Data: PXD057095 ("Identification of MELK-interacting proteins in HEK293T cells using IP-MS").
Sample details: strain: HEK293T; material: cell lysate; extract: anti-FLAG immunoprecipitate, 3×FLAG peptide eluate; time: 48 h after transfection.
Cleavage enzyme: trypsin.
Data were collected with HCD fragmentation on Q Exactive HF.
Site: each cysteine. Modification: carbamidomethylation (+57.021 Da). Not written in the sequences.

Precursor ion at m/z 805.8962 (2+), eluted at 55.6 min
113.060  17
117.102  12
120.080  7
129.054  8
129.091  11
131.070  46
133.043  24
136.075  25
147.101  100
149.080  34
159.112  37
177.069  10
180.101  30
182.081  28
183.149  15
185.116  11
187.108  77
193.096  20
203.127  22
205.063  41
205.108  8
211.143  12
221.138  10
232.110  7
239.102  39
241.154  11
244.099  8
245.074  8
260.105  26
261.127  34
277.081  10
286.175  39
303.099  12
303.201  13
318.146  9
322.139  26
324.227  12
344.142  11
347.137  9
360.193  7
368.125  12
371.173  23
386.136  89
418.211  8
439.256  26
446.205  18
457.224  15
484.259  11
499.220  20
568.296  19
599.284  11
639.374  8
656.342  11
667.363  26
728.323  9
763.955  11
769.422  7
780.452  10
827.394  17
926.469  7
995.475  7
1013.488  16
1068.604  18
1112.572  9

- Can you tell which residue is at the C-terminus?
  That is tyrosine (Y).

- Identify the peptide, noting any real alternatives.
  SVVCPILDEVIM(+15.99)GY
Posterior probability: 99%

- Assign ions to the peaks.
  133.043 → immonium C(cam)
136.075 → immonium Y
159.112 → a2
182.081 → y1
187.108 → b2
239.102 → y2
286.175 → b3
318.146 → int. IM(+15.99)G
322.139 → y3-CH4SO
324.227 → int. PIL
344.142 → int. DEV
360.193 → int. VIM(+15.99)
368.125 → y3-H2O
371.173 → int. CPI
386.136 → y3
418.211 → a4
439.256 → int. PILD
446.205 → b4
457.224 → int. LDEV
484.259 → int. CPIL
499.220 → y4
568.296 → int. PILDE
656.342 → b6
667.363 → int. PILDEV
769.422 → b7
995.475 → b9-H2O
1013.488 → b9
1112.572 → b10

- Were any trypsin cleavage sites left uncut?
  None were missed.

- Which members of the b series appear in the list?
  b2, b3, b4, b6, b7, b9 and b10.

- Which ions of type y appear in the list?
  y1, y2, y3 and y4.